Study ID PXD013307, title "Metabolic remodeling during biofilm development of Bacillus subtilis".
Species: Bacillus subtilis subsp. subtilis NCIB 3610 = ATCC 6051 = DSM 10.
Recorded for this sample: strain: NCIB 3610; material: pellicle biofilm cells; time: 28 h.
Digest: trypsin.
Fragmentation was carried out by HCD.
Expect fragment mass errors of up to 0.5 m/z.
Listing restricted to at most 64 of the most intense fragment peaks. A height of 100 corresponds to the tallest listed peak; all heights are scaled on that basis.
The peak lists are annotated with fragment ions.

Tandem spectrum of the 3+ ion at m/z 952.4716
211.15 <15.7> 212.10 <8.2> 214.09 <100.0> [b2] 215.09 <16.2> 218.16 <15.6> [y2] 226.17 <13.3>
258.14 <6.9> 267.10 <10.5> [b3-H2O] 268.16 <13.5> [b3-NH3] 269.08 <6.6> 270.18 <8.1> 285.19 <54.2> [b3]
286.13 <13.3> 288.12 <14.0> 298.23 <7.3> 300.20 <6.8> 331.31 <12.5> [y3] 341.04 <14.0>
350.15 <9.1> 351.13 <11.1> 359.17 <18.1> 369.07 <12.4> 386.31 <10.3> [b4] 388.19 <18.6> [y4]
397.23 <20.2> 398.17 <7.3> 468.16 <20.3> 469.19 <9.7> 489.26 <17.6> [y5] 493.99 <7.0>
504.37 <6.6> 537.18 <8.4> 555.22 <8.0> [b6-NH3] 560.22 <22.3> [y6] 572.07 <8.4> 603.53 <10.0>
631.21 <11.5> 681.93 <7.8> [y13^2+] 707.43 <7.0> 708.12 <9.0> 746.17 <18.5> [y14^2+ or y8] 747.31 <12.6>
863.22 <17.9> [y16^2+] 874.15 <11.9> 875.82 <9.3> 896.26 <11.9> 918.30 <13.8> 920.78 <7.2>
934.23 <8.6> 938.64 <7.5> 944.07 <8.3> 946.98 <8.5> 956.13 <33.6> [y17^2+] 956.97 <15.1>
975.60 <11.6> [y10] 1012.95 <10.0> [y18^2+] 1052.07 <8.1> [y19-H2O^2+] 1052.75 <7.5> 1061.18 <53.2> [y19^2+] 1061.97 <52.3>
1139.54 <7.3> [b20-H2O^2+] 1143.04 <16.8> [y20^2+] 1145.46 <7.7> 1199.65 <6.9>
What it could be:
1. NVATGEYPIWAYQHSYTKGEATGLAK (confidence 0.99)
PTMs: none
Molecular formula: C130H191N33O40
Mass error: +0.1 ppm
From protein: Phosphate-binding protein PstS (pstS, P46338)
Position in protein: 237-262
Protein's organism: Bacillus subtilis
Precursor neutral mass: 2854.393 Da